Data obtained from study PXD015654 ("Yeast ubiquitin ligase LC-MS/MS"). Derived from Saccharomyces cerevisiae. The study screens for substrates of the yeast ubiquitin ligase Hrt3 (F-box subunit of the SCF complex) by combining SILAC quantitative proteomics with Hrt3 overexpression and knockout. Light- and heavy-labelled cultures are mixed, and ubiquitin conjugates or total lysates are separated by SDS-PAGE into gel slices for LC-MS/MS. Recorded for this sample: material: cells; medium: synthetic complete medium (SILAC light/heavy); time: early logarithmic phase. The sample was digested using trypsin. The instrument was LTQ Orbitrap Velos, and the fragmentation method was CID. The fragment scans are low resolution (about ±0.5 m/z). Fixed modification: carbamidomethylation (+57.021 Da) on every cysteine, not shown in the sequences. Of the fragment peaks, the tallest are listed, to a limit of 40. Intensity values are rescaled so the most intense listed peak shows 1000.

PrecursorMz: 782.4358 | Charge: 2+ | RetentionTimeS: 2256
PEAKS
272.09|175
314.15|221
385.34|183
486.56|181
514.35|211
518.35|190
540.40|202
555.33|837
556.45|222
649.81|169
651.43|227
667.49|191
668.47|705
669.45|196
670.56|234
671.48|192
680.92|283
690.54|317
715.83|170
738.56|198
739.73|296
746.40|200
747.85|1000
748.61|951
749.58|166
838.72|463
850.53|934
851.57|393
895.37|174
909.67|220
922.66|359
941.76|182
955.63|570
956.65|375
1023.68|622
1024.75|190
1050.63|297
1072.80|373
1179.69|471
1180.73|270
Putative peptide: AISLGVNAAVIHDAGR
Match confidence: near certain
Modifications: none; Monoisotopic mass: 1562.8529 Da; Mass error: +2.7 ppm; Share of listed intensity explained: 37%; Backbone bonds with an ion: 8 of 15; Protein: Peptidyl-tRNA hydrolase 2 (PTH2, P34222); Position in protein: 162-177; Precursor neutral mass: 1562.857 Da; Residues whose order the peaks leave open: A1-I2, G5-V6, A9-V10, H12-R16
Interpreted peaks:
| m/z | ion |
|---|---|
| 272.09 | b3 |
| 385.34 | b4 |
| 555.33 | y5 |
| 556.45 | y5 M+1 |
| 651.43 | y6-NH3 |
| 668.47 | y6 |
| 669.45 | y6 M+1 |
| 690.54 | y14++ |
| 838.72 | y8 |
| 909.67 | y9 |
| 1023.68 | y10 |
| 1024.75 | y10 M+1 |
| 1179.69 | y12 |
| 1180.73 | y12 M+1 |